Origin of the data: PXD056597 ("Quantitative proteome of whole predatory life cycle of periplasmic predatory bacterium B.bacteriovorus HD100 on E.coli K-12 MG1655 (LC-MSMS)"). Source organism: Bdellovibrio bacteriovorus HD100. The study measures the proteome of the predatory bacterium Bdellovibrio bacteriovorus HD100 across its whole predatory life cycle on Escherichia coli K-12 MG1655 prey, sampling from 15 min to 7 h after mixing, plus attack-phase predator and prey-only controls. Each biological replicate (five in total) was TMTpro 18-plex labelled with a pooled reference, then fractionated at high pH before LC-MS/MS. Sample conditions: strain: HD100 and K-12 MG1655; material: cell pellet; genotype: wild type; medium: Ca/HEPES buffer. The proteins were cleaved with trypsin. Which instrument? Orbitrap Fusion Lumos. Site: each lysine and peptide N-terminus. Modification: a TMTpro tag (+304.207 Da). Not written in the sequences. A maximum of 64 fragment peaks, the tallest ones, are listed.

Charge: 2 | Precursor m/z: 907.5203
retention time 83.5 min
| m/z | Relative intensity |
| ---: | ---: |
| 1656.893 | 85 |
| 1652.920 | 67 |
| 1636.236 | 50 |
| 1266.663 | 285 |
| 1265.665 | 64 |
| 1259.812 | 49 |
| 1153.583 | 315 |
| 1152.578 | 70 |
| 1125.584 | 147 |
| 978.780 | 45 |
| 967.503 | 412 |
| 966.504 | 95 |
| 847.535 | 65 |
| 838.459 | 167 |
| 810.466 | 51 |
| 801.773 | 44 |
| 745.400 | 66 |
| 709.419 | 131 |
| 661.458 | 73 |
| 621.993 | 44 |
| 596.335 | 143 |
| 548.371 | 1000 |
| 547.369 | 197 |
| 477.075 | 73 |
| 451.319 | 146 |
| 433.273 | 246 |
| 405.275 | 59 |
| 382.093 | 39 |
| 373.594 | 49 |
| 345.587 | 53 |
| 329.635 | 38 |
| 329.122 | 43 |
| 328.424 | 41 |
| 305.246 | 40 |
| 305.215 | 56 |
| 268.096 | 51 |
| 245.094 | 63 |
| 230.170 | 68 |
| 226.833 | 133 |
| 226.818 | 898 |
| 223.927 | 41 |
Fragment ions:
mz,ion
305.215,cleaved tag
405.275,a1
433.273,b1
451.319,y1
548.371,y2
596.335,b2
661.458,y3
709.419,b3
810.466,a4
838.459,b4
847.535,y4
967.503,b5
1125.584,a6
1153.583,b6
1266.663,b7
Likeliest peptide: QYLEEWIPK [0.99]
Modifications: only the fixed ones; Calculated monoisotopic mass: 1813.0271 Da; Precursor error: -0.6 ppm; Cleavages seen: 8 of 8; From protein: Methionine--tRNA ligase (metG, Q6MMA3); Species: Bdellovibrio bacteriovorus; Precursor neutral mass: 1813.026 Da; Order not shown by the fragments: none